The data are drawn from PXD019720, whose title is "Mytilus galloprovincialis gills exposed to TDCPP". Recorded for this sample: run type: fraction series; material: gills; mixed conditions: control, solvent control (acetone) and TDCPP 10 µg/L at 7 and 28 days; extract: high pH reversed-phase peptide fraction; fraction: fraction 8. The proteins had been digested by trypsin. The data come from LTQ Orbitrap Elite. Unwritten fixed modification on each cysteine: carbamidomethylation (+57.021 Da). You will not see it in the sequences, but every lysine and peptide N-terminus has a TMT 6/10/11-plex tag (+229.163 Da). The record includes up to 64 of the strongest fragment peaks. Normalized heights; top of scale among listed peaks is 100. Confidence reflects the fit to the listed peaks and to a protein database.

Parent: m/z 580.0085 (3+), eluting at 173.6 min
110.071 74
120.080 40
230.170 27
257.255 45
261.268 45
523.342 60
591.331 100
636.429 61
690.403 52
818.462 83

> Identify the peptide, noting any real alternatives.
VFDVQFHLFK (very strong, 98%)

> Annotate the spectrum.
Imm-H 110.071
Imm-F 120.080
tag ion 230.170
y2 523.342
b3 591.331
y3 636.429
b4 690.403
b5 818.462

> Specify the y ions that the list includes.
y2 and y3.

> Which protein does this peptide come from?
Echinoderm microtubule-associated protein-like 6 (MGAL_10B049191, A0A8B6BJR3), residues 34 to 43.

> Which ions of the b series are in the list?
b3, b4 and b5.